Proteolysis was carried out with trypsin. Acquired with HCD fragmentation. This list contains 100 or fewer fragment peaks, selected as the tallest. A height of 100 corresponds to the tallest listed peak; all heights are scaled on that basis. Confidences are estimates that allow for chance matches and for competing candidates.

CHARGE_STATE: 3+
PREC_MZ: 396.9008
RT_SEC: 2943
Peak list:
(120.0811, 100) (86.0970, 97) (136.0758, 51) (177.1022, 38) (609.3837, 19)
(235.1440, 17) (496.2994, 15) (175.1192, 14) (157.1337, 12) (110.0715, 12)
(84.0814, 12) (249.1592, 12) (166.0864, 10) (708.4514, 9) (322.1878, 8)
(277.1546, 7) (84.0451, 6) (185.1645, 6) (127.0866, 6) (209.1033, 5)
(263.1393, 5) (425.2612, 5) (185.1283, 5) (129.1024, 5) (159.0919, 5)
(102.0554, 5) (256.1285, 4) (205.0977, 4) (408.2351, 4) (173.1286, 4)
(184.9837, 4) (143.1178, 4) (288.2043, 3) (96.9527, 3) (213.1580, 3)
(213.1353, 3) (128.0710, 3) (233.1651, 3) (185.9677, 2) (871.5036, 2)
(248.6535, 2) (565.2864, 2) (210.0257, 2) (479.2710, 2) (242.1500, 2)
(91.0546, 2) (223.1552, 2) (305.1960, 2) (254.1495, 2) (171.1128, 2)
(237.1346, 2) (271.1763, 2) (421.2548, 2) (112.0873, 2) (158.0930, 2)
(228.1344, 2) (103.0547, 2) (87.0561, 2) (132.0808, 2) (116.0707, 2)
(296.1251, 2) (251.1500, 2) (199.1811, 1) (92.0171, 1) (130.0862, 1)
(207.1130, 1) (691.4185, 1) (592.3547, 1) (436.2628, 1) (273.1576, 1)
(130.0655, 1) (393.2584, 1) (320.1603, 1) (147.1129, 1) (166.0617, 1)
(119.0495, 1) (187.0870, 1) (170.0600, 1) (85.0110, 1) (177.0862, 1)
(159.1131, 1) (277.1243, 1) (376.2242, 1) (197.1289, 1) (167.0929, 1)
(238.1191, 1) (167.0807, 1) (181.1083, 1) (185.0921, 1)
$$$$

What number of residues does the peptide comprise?
10 residues long.

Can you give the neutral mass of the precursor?
By the relation M = (m/z − 1.00728) × 3, M is 1187.681 Da.

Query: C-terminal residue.
R, arginine.

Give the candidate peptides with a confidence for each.
GFIYVIAHIR, probability 99%

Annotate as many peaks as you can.
175.1192 y1, 288.2043 y2, 425.2612 y3, 213.1353 y3++, 496.2994 y4, 248.6535 y4++, 609.3837 y5, 305.1960 y5++, 708.4514 y6, 436.2628 y7++, 205.0977 b2, 158.0930 y1-NH3, 271.1763 y2-NH3, 408.2351 y3-NH3, 479.2710 y4-NH3, 592.3547 y5-NH3, 187.0870 b2-H2O, 177.1022 a2, 157.1337 int. IA-CO, 181.1083 int. AH-CO, 185.1283 int. IA, 185.1645 int. VI-CO, 209.1033 int. AH, 213.1580 int. VI, 223.1552 int. HI-CO, 235.1440 int. YV-CO, 249.1592 int. IY-CO, 251.1500 int. HI, 263.1393 int. YV, 277.1546 int. IY, 322.1878 int. IAH, 376.2242 int. IYV, 421.2548 int. VIAH, 86.0970 imm. L/I, 110.0715 imm. H, 112.0873 imm. R-NH3, 120.0811 imm. F, 136.0758 imm. Y

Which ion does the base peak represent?
At m/z 120.0811: imm. F, corresponding to the immonium ion of phenylalanine.